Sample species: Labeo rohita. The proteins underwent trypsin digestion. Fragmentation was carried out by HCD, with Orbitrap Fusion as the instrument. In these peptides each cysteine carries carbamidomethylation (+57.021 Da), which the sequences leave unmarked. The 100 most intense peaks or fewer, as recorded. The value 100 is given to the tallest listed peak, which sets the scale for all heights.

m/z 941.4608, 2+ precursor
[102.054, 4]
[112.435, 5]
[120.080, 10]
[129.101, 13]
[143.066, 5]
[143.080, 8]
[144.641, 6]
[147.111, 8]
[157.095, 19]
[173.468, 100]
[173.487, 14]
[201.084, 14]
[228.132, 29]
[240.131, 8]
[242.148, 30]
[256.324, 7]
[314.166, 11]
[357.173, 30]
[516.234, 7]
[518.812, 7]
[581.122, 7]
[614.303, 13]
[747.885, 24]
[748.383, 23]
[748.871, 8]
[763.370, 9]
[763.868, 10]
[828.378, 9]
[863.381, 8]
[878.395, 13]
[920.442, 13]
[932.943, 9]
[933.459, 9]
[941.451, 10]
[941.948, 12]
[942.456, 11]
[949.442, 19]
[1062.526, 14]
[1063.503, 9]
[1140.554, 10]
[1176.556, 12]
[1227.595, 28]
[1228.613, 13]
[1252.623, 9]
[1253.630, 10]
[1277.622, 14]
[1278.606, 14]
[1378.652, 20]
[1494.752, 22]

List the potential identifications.
[Carbamyl]-IAEFTTNLAEEEEKSK [85%]; none of these [15%]

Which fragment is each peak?
147.111	y1+
878.395	y7+
949.442	y8+
1062.526	y9+
1176.556	y10+
1277.622	y11+
1378.652	y12+
763.370	y13++
157.095	b1+
228.132	b2+
357.173	b3+
933.459	b8+
129.101	a1+
932.943	parent-NH3++
941.451	parent++
314.166	internal LAE
102.054	E immonium
120.080	F immonium
763.868	y13++ M+1
941.948	parent++ M+1
942.456	parent++ M+2